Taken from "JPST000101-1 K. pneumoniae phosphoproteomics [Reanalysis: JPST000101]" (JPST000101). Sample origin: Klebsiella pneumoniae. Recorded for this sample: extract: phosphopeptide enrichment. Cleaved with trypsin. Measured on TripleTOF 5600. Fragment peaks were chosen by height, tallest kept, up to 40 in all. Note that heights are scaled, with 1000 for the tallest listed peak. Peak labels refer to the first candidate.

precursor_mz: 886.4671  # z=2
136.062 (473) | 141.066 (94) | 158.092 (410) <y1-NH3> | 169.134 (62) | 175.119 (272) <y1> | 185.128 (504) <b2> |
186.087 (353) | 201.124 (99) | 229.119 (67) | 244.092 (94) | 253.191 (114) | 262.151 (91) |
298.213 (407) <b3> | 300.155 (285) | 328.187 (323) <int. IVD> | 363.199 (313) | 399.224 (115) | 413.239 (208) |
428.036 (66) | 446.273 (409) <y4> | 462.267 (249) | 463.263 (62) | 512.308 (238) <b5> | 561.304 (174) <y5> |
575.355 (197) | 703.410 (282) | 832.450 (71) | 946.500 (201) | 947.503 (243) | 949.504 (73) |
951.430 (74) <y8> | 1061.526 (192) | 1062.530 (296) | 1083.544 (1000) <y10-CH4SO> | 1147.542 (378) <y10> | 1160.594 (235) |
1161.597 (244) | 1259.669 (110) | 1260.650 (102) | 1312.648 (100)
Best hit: ALIVDIPVQM[Oxidation]DDGTIR
Posterior probability: 0.50
Alternative assignments: ALIVDLPVQM[Oxidation]DDGTIR - 0.50
Leucine and isoleucine cannot be told apart here.